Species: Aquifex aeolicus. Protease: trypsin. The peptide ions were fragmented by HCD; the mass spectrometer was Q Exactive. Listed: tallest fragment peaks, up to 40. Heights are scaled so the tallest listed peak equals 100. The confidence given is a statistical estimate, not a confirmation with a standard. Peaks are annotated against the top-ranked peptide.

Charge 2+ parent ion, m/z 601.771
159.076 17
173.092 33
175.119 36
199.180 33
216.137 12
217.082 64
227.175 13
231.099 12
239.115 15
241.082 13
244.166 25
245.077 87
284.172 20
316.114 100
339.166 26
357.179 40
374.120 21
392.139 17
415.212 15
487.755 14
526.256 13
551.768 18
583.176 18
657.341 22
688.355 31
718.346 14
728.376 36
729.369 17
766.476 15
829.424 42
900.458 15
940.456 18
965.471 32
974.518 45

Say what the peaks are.
y2 +HK (284.172) | y3 +M (415.212) | y5 +LE (657.341) | y6 +A (728.376) | y7 +T (829.424) | b2 +DE (245.077) | b3 +E (374.120) | y8-H2O (940.456) | a2 (217.082)

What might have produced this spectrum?
DEETALEMHK
Confidence: 99%

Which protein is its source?
HIT domain-containing protein (aq_2159, O67912), residues 99 to 108.

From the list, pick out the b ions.
b2 and b3.

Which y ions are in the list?
y2, y3, y5, y6 and y7.

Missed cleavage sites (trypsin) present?
Missed sites: 0.